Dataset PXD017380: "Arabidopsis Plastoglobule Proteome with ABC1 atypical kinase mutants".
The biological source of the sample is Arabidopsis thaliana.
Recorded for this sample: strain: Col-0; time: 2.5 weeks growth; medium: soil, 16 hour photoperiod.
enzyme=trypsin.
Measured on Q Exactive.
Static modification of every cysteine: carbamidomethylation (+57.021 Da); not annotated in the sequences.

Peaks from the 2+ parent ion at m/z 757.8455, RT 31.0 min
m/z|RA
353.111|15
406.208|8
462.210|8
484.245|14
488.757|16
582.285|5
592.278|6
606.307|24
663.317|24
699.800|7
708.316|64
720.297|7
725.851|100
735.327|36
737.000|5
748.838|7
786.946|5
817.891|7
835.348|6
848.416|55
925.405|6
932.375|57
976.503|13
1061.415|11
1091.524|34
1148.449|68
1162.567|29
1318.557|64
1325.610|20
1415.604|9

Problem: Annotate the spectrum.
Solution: 353.111 (b2), 406.208 (y4), 488.757 (y9^2), 663.317 (y12^2), 735.327 (y7), 748.838 (parent-H2O^2), 848.416 (y8), 976.503 (y9), 1091.524 (y10), 1162.567 (y11), 1325.610 (y12)

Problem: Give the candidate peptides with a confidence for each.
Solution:
#1 (ac)-M(ox)YADKLEAESGSR, 99%

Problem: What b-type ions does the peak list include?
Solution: b2.

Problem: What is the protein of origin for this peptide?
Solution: (thale cress) hypothetical protein (AXX17_At3g07080, A0A384KNS6), residues 1 to 13; it is shared, with other genes numbering 1.